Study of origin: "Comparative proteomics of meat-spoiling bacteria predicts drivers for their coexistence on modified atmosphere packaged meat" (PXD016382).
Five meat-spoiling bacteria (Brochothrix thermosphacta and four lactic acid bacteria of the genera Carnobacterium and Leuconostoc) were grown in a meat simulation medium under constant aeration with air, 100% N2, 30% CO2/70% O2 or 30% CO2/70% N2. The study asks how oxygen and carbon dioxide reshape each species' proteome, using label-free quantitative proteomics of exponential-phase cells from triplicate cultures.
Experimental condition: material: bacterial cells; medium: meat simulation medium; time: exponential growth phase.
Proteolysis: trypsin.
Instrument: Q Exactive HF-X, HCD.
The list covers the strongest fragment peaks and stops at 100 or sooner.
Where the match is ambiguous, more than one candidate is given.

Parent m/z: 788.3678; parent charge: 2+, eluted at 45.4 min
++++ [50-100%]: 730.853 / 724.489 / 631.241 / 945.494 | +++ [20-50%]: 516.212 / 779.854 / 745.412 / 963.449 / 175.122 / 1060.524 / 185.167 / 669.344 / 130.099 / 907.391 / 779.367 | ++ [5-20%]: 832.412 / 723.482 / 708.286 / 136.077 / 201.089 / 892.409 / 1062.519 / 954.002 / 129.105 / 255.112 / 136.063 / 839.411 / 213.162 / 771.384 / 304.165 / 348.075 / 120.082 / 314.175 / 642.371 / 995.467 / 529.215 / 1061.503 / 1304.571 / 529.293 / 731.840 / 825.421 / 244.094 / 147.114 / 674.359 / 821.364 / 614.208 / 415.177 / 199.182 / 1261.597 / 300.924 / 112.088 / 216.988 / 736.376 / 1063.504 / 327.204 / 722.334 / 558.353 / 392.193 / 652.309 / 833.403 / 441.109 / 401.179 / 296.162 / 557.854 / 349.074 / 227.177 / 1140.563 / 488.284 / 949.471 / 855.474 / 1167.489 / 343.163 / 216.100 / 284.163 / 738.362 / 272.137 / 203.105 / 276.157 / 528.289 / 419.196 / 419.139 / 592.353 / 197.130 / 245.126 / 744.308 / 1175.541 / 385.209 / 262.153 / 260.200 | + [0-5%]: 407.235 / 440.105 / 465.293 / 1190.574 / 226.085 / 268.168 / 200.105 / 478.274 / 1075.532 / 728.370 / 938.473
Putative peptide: DREDDIYPYFSR
Probability: 0.99
Modifications: none | Calculated monoisotopic mass: 1574.7001 Da | Explained intensity: 42% | Backbone bonds with an ion: 10 of 11 | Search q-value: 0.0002 | Order not fixed by the main ion series: P8-Y9
Peak assignments:
  175.122 y1
  262.153 y2
  669.344 y5
  832.412 y6
  945.494 y7
  1060.524 y8
  1175.541 y9
  1304.571 y10
  730.853 y11²⁺
  272.137 b2
  401.179 b3
  516.212 b4
  631.241 b5
  744.308 b6
  907.391 b7
  1167.489 b9
  245.126 y2-NH3
  392.193 y3-NH3
  652.309 y5-NH3
  722.334 y11-NH3²⁺
  255.112 b2-NH3
  614.208 b5-NH3
  779.367 precursor-H2O²⁺
  779.854 precursor-NH3²⁺
  112.088 immonium R-NH3
  120.082 immonium F
  136.077 immonium Y